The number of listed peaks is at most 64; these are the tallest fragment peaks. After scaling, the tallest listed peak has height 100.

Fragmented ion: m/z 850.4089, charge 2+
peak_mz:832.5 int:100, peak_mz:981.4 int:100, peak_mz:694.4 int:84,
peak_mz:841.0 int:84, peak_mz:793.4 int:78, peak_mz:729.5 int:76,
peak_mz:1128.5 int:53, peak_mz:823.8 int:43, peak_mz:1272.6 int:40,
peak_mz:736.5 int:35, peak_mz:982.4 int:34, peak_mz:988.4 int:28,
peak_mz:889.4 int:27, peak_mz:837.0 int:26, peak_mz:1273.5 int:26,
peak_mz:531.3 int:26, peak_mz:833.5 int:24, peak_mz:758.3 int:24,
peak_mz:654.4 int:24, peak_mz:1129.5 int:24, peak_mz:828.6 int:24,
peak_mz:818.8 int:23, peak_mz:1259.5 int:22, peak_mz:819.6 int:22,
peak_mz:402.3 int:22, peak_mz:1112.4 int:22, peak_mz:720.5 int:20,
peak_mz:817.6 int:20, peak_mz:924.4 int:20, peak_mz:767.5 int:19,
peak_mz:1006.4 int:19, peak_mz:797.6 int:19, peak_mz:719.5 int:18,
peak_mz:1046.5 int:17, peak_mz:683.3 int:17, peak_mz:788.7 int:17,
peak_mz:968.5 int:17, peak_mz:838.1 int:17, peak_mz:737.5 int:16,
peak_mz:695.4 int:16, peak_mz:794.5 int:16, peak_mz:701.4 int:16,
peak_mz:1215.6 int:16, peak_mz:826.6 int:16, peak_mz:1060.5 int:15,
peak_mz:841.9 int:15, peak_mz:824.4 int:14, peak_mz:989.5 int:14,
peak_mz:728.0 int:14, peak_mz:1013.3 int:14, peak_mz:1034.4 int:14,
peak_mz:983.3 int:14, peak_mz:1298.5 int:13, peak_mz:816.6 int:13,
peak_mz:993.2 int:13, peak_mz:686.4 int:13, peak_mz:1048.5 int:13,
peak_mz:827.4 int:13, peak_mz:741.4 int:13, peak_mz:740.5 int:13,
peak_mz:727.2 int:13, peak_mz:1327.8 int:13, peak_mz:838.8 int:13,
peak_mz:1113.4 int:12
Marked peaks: 402.3 -> y_4, 531.3 -> y_5, 694.4 -> y_6, 793.4 -> y_7, 924.4 -> y_8, 981.4 -> y_9, 1128.5 -> y_10, 1215.6 -> y_11, 1272.6 -> y_12, 729.5 -> y_14^2, 1006.4 -> b_10, 1298.5 -> b_12, 758.3 -> b_8-H2O, 889.4 -> b_9-H2O, 988.4 -> b_10-H2O, 841.0 -> precursor-H2O^2, 695.4 -> y_6+i, 794.5 -> y_7+i, 982.4 -> y_9+i, 989.5 -> b_10-H2O+i, 1129.5 -> y_10+i, 1273.5 -> y_12+i
Ranking:
  ELGQGSFGMVYEGVAR [99%]
Chemical formula: C74H114N20O24S
Calculated mass: 1698.8036 Da
Precursor error: -0.2 ppm
Explained intensity: 50%
Bond coverage: 10 of 15
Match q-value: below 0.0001
Neutral mass: 1698.803 Da

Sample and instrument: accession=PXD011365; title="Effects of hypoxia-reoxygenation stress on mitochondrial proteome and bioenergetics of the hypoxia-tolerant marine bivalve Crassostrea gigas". The analysed material came from Magallana gigas. Protease used: trypsin. Expect fragment mass errors of up to 0.5 m/z.